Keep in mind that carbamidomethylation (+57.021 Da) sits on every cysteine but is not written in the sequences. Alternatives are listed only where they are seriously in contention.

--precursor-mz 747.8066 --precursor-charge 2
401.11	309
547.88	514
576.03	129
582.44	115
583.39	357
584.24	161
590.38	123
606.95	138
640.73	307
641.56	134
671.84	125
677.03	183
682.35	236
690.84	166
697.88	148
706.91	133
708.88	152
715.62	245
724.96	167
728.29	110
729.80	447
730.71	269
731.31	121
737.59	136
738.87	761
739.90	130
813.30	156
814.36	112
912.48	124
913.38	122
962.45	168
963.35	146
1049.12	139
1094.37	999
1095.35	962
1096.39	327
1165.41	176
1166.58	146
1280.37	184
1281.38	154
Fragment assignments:
y5	682.35
y9	1094.37
y9²⁺	547.88
y10 +A	1165.41
y10²⁺	583.39
y11 +D	1280.37
y11²⁺	640.73
b4	401.11
b8	813.30
precursor-H2O²⁺	738.87
y10 13C	1166.58
y11 13C	1281.38
Possible peptides: {"DVDAPEDASWM[Oxidation]DK": 0.90}
Modified residues: oxidation on M11
Share of listed intensity explained: 44%
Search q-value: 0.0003
Observed mass: 1493.599 Da

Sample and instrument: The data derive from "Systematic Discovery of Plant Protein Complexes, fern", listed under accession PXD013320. Species of origin: Ceratopteris richardii. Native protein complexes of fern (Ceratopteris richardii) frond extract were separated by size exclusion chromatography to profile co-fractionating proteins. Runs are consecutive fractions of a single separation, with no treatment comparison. Sample details: run type: fraction series; material: frond extract; extract: native extract, size exclusion chromatography. The protein sample was treated with trypsin for digestion. MS/MS acquired on Orbitrap Fusion. Low-resolution MS/MS; allow 0.5 m/z on fragment masses.